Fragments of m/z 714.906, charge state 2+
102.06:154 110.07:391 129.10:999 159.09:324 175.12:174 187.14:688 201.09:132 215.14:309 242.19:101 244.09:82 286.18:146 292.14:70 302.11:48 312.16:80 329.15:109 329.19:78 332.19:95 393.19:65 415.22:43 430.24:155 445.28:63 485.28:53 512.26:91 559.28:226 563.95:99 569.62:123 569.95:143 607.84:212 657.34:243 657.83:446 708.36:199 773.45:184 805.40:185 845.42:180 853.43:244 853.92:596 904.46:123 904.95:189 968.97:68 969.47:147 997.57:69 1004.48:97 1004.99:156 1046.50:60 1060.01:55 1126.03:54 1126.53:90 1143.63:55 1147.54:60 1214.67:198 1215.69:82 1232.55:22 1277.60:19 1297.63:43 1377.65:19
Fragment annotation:
  102.06 immonium E
  129.10 y1-H2O
  187.14 a2
  215.14 b2
  286.18 b3
  329.15 internal AEQ
  332.19 y3
  415.22 b4
  445.28 y4
  607.84 y11(2+)
  773.45 y7
  997.57 y9-NH3
  1143.63 y10
  1214.67 y11
ID: TIAEQLAEKINAK (0.99)
Elemental formula: C62H109N17O21
Theoretical neutral mass: 1427.7984 Da
Matched intensity: 36%
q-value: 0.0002
From protein: Probable ATP-dependent RNA helicase DDX46 (Ddx46, Q569Z5)
Residues: 896-908
Residues the ladder does not order: T1-I2, Q5-L6, A7-K9, N11-K13
Likely interfering peptide: KLSSWDQAETPGHTPSLRWDETPGR [z=4] - y1 175.12, b2 242.19, y3 329.19, y4 430.24, y5 559.28, b7 845.42

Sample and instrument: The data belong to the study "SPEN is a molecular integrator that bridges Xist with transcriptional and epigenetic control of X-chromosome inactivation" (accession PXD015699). Organism: Mus musculus. The protein sample was treated with trypsin for digestion. Acquired on Q Exactive HF-X with HCD.